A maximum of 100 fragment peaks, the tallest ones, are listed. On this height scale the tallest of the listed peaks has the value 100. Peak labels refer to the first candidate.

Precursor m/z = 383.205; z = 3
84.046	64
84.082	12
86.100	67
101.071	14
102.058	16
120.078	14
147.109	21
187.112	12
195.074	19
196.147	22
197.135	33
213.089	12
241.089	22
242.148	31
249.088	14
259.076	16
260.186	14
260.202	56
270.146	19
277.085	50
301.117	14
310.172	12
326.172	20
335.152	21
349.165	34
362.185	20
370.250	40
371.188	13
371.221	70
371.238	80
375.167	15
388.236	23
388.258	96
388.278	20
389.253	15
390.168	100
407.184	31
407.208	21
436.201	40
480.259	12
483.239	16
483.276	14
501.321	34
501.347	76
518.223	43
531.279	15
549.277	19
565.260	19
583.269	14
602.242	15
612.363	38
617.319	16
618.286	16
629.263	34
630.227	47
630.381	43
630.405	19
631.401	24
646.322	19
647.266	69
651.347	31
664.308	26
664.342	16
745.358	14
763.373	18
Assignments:
- 84.082: K-NH3 immonium
- 101.071: Q immonium
- 213.089: b_2-CH4SO
- 249.088: a_2
- 259.076: b_2-H2O
- 260.202: y_2
- 277.085: b_2
- 326.172: b_3-CH4SO
- 388.258: y_3
- 390.168: b_3
- 501.347: y_4
- 518.223: b_4
- 583.269: b_5-CH4SO
- 612.363: y_5-H2O
- 629.263: b_5-H2O
- 630.381: y_5
- 647.266: b_5
Match: M(ox)ELQEIQLK
Estimated probability: 0.50
Alternative assignments: M(ox)EIQEIQLK 0.50
The sequence fits with Ile and with Leu.
Precursor neutral mass: 1146.593 Da

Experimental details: The sample was obtained from Homo sapiens. Recorded for this sample: strain: 201B7 induced pluripotent stem cell line (passage 32); material: cell lysate tryptic digest. Protein digestion was performed with trypsin. Acquisition instrument: TripleTOF 5600.